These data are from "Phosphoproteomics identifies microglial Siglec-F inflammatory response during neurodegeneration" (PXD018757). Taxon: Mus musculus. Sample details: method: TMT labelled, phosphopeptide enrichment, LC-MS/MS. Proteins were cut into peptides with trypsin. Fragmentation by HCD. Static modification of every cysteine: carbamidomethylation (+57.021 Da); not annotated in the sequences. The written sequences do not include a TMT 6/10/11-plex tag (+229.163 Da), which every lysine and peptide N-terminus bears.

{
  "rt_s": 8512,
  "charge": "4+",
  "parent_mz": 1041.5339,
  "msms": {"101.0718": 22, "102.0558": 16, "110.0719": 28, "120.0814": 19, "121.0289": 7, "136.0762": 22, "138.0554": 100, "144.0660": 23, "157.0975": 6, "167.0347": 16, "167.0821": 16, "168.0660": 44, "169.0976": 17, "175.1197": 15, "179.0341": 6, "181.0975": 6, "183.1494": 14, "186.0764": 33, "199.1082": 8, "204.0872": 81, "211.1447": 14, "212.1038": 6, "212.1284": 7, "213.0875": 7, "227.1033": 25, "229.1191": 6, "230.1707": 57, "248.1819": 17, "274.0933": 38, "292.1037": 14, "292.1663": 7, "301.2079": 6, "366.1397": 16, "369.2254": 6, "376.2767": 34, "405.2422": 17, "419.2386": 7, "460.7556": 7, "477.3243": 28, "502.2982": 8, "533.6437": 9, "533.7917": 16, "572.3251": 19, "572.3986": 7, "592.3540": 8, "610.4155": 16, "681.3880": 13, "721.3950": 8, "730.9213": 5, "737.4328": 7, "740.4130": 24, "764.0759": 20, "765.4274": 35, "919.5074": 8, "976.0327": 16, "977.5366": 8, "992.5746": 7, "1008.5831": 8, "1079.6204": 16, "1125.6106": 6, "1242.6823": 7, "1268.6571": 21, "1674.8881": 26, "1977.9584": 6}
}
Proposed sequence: SAEKELSSAVS(ph)PPNLHSDTPTFSYASLAGPTIPPR
Confidence in the match: 85%
Not ruled out: none
Modified residues: phosphorylation on S11; Precursor error: +0.9 ppm; Explained intensity: 28%; Backbone bonds with an ion: 11 of 34; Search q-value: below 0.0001; Protein match: Microtubule-associated protein 1A (Map1a, Q9QYR6); Position in protein: 1983-2017; Taxon: Mus musculus; Observed mass: 4162.106 Da
Fragment assignments: imm(E) (102.0558), imm(H) (110.0719), imm(F) (120.0814), imm(Y) (136.0762), y1 (175.1197), cleaved tag (230.1707), y3 (369.2254), b5^2 (502.2982), b9^2 (681.3880), b10^2 (730.9213), y7 (737.4328), b11-H3PO4^2 (765.4274), b14-H3PO4^2 (919.5074), y10 (1008.5831), y11 (1079.6204), y12 (1242.6823), y24^2 (1268.6571), y16 (1674.8881)